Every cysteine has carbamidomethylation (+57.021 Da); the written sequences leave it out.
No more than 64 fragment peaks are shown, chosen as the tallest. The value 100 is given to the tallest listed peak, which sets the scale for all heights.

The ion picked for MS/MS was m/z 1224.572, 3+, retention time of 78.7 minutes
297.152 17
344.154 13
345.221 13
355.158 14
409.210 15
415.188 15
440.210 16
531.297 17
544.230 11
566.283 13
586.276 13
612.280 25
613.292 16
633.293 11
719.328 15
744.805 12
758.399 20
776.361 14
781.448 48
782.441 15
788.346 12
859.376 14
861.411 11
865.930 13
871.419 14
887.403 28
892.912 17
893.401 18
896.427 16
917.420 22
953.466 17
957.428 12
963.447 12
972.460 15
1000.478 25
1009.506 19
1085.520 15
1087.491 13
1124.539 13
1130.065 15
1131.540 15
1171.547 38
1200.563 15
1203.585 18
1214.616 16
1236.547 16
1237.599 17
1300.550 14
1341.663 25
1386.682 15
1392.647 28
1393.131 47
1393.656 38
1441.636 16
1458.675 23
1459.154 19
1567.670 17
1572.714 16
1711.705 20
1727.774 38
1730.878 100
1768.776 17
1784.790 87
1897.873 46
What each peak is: 345.221 y3 +VAR | 531.297 y4 +W | 781.448 y6 +HL | 953.466 y8 +GD | 1171.547 y10 +SM | 586.276 y10^2 | 1341.663 y12 +GI | 1727.774 y15 +PCE | 1784.790 y16 +G | 892.912 y16^2 | 1897.873 y17 +I | 1087.491 y19^2 +FQ(+0.98) | 1393.131 y24^2 | 1458.675 y25^2 +M | 1572.714 y27^2 +EV | 887.403 b9 | 1236.547 y21-17^2 | 1300.550 y22-17^2 | 440.210 b5-17 | 297.152 internal PAQ | 344.154 internal AGTN
Ranking:
1. IAGTNAEVMPAQWEFQ(+0.98)IGPCEGISMGDHLWVAR: moderate
2. IAGTNAEVMPAQ(+0.98)WEFQIGPCEGISMGDHLWVAR: very low
The peaks do not settle the modification site.
Species: Homo sapiens
Precursor neutral mass: 3670.694 Da

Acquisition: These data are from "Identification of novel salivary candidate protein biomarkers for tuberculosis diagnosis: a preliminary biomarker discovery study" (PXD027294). Taxon: Homo sapiens. Sample conditions: material: saliva. Protease: trypsin. Note that the data were acquired on Q Exactive with HCD fragmentation.